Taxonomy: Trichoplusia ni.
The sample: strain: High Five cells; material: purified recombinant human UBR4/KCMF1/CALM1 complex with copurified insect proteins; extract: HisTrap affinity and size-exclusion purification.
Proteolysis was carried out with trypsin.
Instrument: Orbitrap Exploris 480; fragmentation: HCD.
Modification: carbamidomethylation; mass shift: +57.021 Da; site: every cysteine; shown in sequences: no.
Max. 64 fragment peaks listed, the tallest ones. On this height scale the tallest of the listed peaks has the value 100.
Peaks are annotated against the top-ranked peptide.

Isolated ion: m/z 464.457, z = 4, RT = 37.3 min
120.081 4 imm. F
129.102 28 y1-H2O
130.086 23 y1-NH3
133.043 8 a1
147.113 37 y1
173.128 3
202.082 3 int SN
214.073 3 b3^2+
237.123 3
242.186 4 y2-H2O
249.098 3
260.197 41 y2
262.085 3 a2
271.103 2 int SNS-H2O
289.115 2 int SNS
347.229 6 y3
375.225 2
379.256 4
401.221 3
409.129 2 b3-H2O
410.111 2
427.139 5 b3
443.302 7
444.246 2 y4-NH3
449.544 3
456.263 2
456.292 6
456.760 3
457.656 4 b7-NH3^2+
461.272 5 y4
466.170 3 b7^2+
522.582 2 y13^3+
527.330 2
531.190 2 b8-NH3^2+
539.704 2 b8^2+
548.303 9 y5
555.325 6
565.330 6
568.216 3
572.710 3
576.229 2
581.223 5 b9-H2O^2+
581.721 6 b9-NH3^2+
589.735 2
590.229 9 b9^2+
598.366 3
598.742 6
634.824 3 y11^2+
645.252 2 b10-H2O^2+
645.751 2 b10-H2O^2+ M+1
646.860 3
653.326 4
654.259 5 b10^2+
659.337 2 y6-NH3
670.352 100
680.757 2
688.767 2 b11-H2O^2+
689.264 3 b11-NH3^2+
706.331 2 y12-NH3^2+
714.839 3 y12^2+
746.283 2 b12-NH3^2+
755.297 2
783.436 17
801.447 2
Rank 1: CEHCGMRFTQSNSLK (secure, 99%)
PTMs: only the fixed ones
Molecular formula: C74H119N25O25S3
Monoisotopic mass: 1853.7971 Da
Explained intensity: 55%
Cleavages seen: 11 of 14
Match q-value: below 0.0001
From protein: Transcriptional repressor CTCFL-like (LOC113503682, A0A7E5WLA4)
Position in protein: 326-340
Precursor neutral mass: 1853.799 Da